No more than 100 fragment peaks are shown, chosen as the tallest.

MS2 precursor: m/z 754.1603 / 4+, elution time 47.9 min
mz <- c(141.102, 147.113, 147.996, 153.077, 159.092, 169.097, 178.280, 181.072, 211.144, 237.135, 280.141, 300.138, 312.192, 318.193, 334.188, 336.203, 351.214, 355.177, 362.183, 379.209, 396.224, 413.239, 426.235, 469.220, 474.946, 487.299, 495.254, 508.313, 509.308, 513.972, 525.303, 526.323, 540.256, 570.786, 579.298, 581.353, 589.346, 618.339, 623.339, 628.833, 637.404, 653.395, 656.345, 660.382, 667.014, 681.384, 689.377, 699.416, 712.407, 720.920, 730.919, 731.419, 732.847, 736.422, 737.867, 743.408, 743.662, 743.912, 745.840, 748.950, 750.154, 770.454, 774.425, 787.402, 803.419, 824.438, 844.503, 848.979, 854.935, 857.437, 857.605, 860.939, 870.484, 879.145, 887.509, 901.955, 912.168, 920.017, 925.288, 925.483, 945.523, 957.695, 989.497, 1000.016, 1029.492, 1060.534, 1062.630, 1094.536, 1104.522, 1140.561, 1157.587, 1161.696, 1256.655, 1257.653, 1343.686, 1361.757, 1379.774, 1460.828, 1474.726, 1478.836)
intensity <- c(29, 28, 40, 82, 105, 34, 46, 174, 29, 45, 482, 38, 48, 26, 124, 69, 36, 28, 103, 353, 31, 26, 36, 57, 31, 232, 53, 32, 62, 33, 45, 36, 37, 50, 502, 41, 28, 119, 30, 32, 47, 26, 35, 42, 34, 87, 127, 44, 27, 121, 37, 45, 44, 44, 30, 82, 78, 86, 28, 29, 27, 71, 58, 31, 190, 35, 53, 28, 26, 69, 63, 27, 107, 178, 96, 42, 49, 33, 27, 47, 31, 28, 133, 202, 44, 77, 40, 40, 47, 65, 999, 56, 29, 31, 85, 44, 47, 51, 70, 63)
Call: [Carbamyl]-HVVPLANLKPVTQVMSVPAWNAMPSRK
Match probability: 80%
Other candidates: anything else (20%)
Precursor neutral mass: 3012.612 Da
Peak annotations: 141.102 int PA-CO, 147.113 y1+, 153.077 a1+, 159.092 W immonium, 169.097 int PA, 181.072 b1+, 211.144 int PL, 280.141 b2+, 300.138 int AMP, 351.214 a3+, 355.177 int PAW, 379.209 b3+, 396.224 int PLAN, 426.235 int PVTQ, 469.220 int PAWN, 487.299 y4+, 495.254 y8++, 509.308 int PLANL, 513.972 b14+++, 525.303 int PVTQV, 540.256 int PAWNA, 570.786 y10-NH3++, 579.298 y10++, 589.346 b5+, 618.339 y5+, 628.833 y11++, 637.404 int PLANLK, 656.345 int PVTQVM, 660.382 b6+, 667.014 y18+++, 689.377 y6+, 712.407 b13-NH3++, 720.920 b13++, 737.867 y13++, 770.454 b14++, 774.425 b7+, 787.402 y14++, 803.419 y7+, 870.484 b8-NH3+, 879.145 y24+++, 887.509 b8+, 901.955 y16++, 912.168 y25+++, 920.017 b17-H2O++, 989.497 y8+, 1000.016 y18++, 1060.534 y9+, 1140.561 y10-NH3+, 1157.587 y10+, 1256.655 y11+, 1257.653 y11+ isotope, 1343.686 y12+, 1474.726 y13+

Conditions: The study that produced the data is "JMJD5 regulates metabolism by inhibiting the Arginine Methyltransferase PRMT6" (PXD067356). Species listed for the study: Homo sapiens and Mus musculus. The enzyme used for digestion was trypsin. The spectra come from Orbitrap Fusion Lumos, and fragmentation was by HCD.